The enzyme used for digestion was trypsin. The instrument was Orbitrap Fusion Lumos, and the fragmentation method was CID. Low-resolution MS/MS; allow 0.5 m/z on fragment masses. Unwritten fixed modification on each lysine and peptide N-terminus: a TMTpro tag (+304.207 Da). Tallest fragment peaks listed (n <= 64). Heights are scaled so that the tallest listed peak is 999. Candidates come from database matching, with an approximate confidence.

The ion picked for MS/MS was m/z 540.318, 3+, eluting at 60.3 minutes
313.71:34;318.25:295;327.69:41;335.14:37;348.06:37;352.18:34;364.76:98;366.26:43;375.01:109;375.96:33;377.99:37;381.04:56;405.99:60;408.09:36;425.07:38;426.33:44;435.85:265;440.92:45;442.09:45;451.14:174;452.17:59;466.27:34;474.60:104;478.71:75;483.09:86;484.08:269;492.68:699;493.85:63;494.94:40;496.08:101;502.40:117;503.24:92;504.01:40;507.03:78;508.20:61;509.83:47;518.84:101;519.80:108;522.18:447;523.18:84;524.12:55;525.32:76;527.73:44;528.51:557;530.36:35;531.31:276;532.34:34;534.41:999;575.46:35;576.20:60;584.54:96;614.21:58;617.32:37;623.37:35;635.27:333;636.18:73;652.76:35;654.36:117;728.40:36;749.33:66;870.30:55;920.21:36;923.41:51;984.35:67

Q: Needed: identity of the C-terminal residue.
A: Lysine (K)

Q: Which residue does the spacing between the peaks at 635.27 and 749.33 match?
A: The observed gap, 114.06, agrees with the residue mass of asparagine (N), 114.04.

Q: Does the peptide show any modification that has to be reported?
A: No.

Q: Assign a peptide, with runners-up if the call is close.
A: HLVTDNPSK
Assignment confidence: firm, 98%
Competing matches: none in contention

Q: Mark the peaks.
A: 534.41 precursor-H2O^3, 492.68 b6^2, 635.27 y3, 318.25 y3^2, 484.08 b6-H2O^2 or b6-NH3^2, 435.85 b5^2, 451.14 y1, 654.36 b3, 375.01 y4^2, 584.54 b8^2, 483.09 y6^2, 636.18 y3 13C, 984.35 b6, 749.33 y4, 452.17 y1 13C, 870.30 b5, 617.32 y3-H2O

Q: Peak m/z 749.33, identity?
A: m/z 749.33 is labelled y4, which refers to the last 4 residues (NPSK), charge 1+.

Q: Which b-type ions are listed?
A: b3, b5, b6 and b8.

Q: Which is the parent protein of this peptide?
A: ORC ubiquitin ligase 1 (OBI1, Q5W0B1), residues 143 to 151.

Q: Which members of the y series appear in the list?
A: y1, y3, y4 and y6.